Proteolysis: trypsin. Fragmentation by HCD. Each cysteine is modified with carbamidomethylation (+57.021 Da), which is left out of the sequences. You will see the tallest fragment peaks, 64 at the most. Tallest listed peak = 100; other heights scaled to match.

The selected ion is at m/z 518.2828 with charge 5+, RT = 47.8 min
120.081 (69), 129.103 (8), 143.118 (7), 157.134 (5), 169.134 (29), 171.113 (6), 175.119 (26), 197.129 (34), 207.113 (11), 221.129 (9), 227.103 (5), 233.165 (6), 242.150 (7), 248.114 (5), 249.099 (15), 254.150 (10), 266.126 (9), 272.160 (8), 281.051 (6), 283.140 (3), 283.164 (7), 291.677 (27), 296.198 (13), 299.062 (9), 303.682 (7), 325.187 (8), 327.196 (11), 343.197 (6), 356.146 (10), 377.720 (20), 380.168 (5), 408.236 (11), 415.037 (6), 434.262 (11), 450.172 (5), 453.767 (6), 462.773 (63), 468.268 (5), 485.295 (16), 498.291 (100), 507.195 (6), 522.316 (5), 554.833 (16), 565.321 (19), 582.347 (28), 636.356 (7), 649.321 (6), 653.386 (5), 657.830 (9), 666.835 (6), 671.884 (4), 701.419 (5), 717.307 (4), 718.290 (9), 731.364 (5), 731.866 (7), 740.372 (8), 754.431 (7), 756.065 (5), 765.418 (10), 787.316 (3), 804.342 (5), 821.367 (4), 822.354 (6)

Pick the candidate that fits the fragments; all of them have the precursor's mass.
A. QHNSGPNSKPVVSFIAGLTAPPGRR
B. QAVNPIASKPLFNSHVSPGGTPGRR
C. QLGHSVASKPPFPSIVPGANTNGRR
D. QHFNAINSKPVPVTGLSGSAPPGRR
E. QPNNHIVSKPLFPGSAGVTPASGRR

The answer is QHNSGPNSKPVVSFIAGLTAPPGRR, option A. Number of matched b and y ions: 18 for A, 2 for B, 2 for C, 7 for D and 2 for E.

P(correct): 0.99
Peak labels: y1 at 175.119 | y4 at 485.295 | y5 at 582.347 | y5²⁺ at 291.677 | y6 at 653.386 | y6²⁺ at 327.196 | y7 at 754.431 | y7²⁺ at 377.720 | y8²⁺ at 434.262 | y9²⁺ at 462.773 | y10²⁺ at 498.291 | y11²⁺ at 554.833 | y13²⁺ at 671.884 | b2 at 266.126 | b3 at 380.168 | b8 at 822.354 | b13²⁺ at 666.835 | b14²⁺ at 740.372 | y4-NH3 at 468.268 | y5-NH3 at 565.321 | y5-NH3²⁺ at 283.164 | y6-NH3 at 636.356 | y9-H2O²⁺ at 453.767 | b2-H2O at 248.114 | b2-NH3 at 249.099 | b4-NH3 at 450.172 | b5-NH3 at 507.195 | b7-H2O at 717.307 | b7-NH3 at 718.290 | b8-H2O at 804.342 | b13-H2O²⁺ at 657.830 | b14-H2O²⁺ at 731.364 | internal GL-CO at 143.118 | internal PV-CO at 169.134 | internal GL at 171.113 | internal PV at 197.129 | internal IAG at 242.150 | internal GLT-H2O at 254.150 | internal GLT at 272.160 | internal PVV at 296.198 | internal AGLT at 343.197 | internal PPGR at 408.236 | immonium F at 120.081 | b14-H2O²⁺ M+1 at 731.866